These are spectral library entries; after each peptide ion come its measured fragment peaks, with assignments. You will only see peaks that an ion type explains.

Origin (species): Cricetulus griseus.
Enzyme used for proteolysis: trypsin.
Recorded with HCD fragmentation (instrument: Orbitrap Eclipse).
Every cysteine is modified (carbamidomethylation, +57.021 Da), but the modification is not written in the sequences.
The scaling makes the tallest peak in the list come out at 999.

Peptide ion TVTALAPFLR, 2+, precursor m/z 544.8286
120.081 124 imm. F
145.097 63 int(TA-28)
157.134 31 int(AL-28)
169.097 36 int(AP)
173.092 117 int(TA)
173.129 833 a2
175.119 104 y1
183.113 31 b2-18
185.129 44 int(AL)
201.124 450 b2
268.166 23 int(TAL-18)
284.161 64 b3-18
286.177 88 int(TAL)
302.171 90 b3
355.198 143 b4-18
357.214 36 int(TALA)
373.209 55 b4
435.763 23 y8-18(2+)
468.282 49 b5-18
515.298 33 y4-17
532.325 430 y4
535.822 70 parent-18(2+)
539.321 25 b6-18
603.362 494 y5
716.446 460 y6
787.483 290 y7
888.530 999 y8
Conf.: 0.99

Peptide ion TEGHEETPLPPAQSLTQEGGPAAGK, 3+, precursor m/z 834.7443
169.097 21 int(PA)
186.124 24 y2-18
195.113 19 int(PP)
200.103 62 int(AQ)
204.135 130 y2
266.150 70 int(PPA)
275.172 90 y3
297.156 35 int(PAQ)
394.209 151 int(PPAQ)
425.179 36 b4
432.182 20 b8-18(2+)
441.186 47 b8(2+)
443.262 72 y5
481.242 54 int(PPAQS)
497.729 29 b9(2+)
500.283 45 y6
546.256 66 b10(2+)
554.222 87 b5
557.306 162 y7
594.783 37 b11(2+)
613.313 24 y13-18(2+)
683.265 103 b6
686.348 134 y8
706.364 37 y15(2+)
728.842 36 b14-18(2+)
737.850 34 b14(2+)
745.884 91 y16-18(2+)
746.382 133 y16-17(2+)
754.890 999 y16(2+)
766.302 80 b7-18
784.313 258 b7
797.384 50 y9-17
814.406 99 y9
829.071 20 parent-17(3+)
863.356 35 b8-18
881.366 50 b8
915.455 298 y10
966.455 86 a9
976.439 123 b9-18
994.450 803 b9
1028.539 90 y11
1091.504 34 b10
1097.558 20 y12-18
1115.570 165 y12
1226.609 35 y13-17
1243.629 53 y13
1259.595 47 b12
1314.665 41 y14
1387.651 24 b13
1393.706 22 y15-18
1411.719 161 y15
1508.771 33 y16
1509.776 37 y16+i
Conf.: 0.99

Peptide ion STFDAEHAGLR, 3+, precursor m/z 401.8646
110.072 558 imm. H
120.081 998 imm. F
161.092 600 a2
175.119 959 y1
189.087 347 b2
277.165 726 y5(2+)
332.681 212 y6-18(2+)
345.226 449 y3
377.205 470 y7(2+)
416.263 977 y4
434.718 930 y8(2+)
508.253 566 y9(2+)
553.322 999 y5
682.365 396 y6
753.401 540 y7
868.429 479 y8
Conf.: 0.99

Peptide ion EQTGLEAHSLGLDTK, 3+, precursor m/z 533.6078
143.118 78 int(GL-28)
147.113 166 y1
159.077 46 int(TG)
171.113 75 int(GL)
201.124 43 int(SL)
209.104 63 int(AH)
215.139 54 int(LE-28)
230.150 121 y2-18
240.098 692 b2-18
241.082 81 b2-17
243.135 72 int(LE)
248.161 999 y2
258.109 138 b2
272.161 63 int(TGL)
300.156 43 int(GLE)
338.147 60 int(EAH)
341.146 157 b3-18
363.189 103 y3
398.168 173 b4-18
401.205 51 int(TGLE)
426.733 40 y8-18(2+)
435.739 222 y8(2+)
447.906 62 y13(3+)
462.252 59 y9-18(2+)
471.257 258 y9(2+)
526.774 334 y10-18(2+)
535.780 489 y10(2+)
592.321 281 y11(2+)
611.827 114 y12-18(2+)
620.832 898 y12(2+)
646.379 124 y6
662.351 146 y13-18(2+)
671.356 978 y13(2+)
715.399 39 y7-18
726.873 113 y14-17(2+)
733.411 472 y7
870.470 258 y8
941.508 183 y9
1070.549 101 y10
Conf.: 0.99